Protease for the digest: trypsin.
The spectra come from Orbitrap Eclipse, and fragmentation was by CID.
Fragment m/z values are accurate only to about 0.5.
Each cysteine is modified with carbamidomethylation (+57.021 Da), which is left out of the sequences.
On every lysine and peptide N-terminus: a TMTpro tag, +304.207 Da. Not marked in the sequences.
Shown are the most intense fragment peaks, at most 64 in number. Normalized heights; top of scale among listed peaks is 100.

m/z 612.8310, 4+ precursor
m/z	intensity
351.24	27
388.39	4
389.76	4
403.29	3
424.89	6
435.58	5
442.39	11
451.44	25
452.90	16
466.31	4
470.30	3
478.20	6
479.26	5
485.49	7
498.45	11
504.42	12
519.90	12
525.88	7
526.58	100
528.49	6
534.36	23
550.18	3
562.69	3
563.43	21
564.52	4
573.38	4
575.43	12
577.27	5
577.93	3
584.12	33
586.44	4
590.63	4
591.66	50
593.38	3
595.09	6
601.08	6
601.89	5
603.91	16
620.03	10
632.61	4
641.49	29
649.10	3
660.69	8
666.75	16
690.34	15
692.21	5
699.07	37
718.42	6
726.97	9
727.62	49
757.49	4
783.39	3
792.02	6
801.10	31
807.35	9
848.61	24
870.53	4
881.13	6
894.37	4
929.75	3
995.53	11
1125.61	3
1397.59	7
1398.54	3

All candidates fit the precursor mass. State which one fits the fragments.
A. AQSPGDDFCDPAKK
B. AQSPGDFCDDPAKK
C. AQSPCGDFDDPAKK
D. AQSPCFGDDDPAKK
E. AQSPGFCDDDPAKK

AQSPCFGDDDPAKK, candidate D.

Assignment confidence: 0.99
Identified fragments:
442.39  y2^2
451.44  y1
498.45  b6^2
504.42  b2
526.58  y4^2 or b7^2
534.36  y9^3
563.43  a3
573.38  b3-H2O
575.43  b8-H2O^2
584.12  y5^2 or b8^2
591.66  b3
641.49  y6^2
699.07  y7^2
727.62  y8^2
801.10  y9^2
848.61  b5
881.13  y10^2
929.75  y11^2
995.53  b6
1397.59  b10
1398.54  b10 13C